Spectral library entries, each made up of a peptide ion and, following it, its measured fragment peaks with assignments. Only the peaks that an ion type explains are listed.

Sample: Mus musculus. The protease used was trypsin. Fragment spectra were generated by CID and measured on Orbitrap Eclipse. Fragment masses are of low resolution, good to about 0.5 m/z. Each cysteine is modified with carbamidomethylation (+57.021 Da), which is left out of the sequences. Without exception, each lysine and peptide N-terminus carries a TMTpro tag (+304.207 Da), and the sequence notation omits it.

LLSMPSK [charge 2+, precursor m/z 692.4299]
<pre>
	390.47 [12] <a1+>
	418.39 [21] <b1+>
	451.49 [96] <y1+>
	618.31 [18] <b3+ or y3-NH3+>
	635.45 [79] <y3+>
	683.33 [32] <p-H2O++>
	749.53 [42] <b4+>
	766.46 [21] <y4+>
	853.53 [15] <y5+>
	933.69 [100] <b6+>
	966.50 [29] <y6+>
</pre>
Certainty: highly likely